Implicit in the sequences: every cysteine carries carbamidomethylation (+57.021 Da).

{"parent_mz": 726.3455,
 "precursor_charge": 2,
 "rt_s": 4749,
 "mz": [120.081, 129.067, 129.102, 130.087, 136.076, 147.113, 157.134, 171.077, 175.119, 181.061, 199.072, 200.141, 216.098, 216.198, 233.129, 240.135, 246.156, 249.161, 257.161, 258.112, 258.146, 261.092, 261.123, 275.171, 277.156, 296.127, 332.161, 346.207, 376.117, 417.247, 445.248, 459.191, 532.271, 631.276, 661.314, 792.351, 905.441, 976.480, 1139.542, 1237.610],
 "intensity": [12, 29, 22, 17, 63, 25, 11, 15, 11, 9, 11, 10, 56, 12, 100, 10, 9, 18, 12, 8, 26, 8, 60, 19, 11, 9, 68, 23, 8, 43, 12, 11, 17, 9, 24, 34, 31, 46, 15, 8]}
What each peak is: y1-H2O+ (129.102) | y1-NH3+ (130.087) | imm. Y (136.076) | y1+ (147.113) | b2-NH3+ (199.072) | b2+ (216.098) | internal PY-CO (233.129) | y2-H2O+ (257.161) | y2-NH3+ (258.146) | internal ME (261.092) | internal PY (261.123) | y2+ (275.171) | b3-NH3+ (296.127) | internal PYA (332.161) | y3+ (346.207) | internal MED (376.117) | y4+ (417.247) | b4-NH3+ (459.191) | y5+ (532.271) | y6+ (661.314) | y7+ (792.351) | y8+ (905.441) | y9+ (976.480) | y10+ (1139.542)
Assignment: TNPYALMEDAAQK
Reliability: high, 99%
Modifications: none; Monoisotopic mass: 1450.6762 Da; Mass error: +0.1 ppm; Explained intensity: 80%; Cleavages seen: 11 of 12; Source protein: Toluene tolerance protein (PMI3658, B4EXK8); Protein positions: 23-35; Observed mass: 1450.676 Da; Order not shown by the fragments: T1-N2

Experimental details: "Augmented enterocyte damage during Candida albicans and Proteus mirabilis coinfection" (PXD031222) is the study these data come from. Organisms in this study: Candida albicans and Proteus mirabilis HI4320. Proteins were subjected to digestion with trypsin. Which instrument? Q Exactive HF.